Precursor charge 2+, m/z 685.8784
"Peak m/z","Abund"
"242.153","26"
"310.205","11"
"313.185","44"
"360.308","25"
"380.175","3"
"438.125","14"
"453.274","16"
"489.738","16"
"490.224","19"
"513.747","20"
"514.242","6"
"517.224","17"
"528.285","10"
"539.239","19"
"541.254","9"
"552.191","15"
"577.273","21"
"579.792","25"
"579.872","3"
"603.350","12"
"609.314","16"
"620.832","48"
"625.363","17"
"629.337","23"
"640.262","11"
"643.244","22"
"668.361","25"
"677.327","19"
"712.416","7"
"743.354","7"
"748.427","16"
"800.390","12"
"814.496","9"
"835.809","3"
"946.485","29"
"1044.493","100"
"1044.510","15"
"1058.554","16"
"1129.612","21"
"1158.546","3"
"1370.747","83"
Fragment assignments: 1370.747 p, 620.832 y_11-NH3 2+, 313.185 b_3, 242.153 b_2, 629.337 y_11 2+, 1129.612 y_10, 1058.554 y_9
Possible identities:
#1 IQAIDEDQVVIK (90%)
PTMs: none
Formula: C60H103N15O21
Monoisotopic mass: 1369.7453 Da
Precursor mass error: -2.2 ppm
Share of listed intensity explained: 31%
Backbone bonds with an ion: 3 of 11
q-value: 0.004
Stretches of unproven order: I4-K12

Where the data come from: Organism: Saccharomyces cerevisiae. Recorded for this sample: strain: BY4741; material: isolated vacuoles; genotype: vps35 deletion; time: stationary phase. The peptides result from digestion with trypsin. MS/MS acquired on timsTOF Pro.